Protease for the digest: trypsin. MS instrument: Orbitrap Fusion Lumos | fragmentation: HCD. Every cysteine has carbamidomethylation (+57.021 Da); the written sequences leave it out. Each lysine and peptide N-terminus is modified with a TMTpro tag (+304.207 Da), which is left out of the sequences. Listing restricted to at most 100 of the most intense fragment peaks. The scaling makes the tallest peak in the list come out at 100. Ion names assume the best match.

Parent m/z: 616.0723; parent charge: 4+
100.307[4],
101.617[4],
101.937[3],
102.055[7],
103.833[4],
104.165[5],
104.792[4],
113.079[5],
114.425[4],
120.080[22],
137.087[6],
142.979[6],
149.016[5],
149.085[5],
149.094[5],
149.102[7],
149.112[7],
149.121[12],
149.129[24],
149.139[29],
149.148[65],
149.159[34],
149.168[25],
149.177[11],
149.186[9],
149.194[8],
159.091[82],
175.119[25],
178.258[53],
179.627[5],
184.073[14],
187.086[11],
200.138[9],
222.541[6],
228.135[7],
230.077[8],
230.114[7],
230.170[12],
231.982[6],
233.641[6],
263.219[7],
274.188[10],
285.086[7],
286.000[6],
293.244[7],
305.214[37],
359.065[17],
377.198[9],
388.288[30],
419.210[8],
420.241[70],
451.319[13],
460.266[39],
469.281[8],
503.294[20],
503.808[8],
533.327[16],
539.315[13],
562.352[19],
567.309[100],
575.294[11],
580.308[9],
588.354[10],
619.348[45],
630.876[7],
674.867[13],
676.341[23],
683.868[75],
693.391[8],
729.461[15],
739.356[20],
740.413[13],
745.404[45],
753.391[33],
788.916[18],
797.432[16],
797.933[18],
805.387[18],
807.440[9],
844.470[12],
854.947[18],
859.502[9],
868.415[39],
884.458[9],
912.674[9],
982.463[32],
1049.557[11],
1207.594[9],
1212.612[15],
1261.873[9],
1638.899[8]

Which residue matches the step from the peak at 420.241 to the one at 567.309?
The difference is 147.068, which corresponds to phenylalanine (F), residue mass 147.068.

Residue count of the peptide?
Number of residues: 14.

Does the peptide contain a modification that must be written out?
No, nothing to report.

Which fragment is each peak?
ion	m/z
y1 +R	175.119
y2 +V	274.188
y3 +W	460.266
y4 +D	575.294
y5 +T	676.341
y6 +E	805.387
y7 2+ +K	619.348
y8 2+ +E	683.868
y9 2+ +L	740.413
y10 2+ +N	797.432
y11 2+ +D	854.947
b1 +D	420.241
b2 +F	567.309
b3 +W	753.391
b4 +D	868.415
b5 +N	982.463
y8-H2O 2+	674.867
y10-NH3 2+	788.916
b9-H2O 2+	884.458
a2	539.315
NL-CO internal	200.138
NL internal	228.135
DN internal	230.077
EK internal	562.352
immonium E	102.055
immonium F	120.080
immonium W	159.091
cleaved tag	305.214
y10 2+ iso1	797.933

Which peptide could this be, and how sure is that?
1. DFWDNLEKETDWVR, 99%

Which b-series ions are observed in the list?
b1, b2, b3, b4 and b5.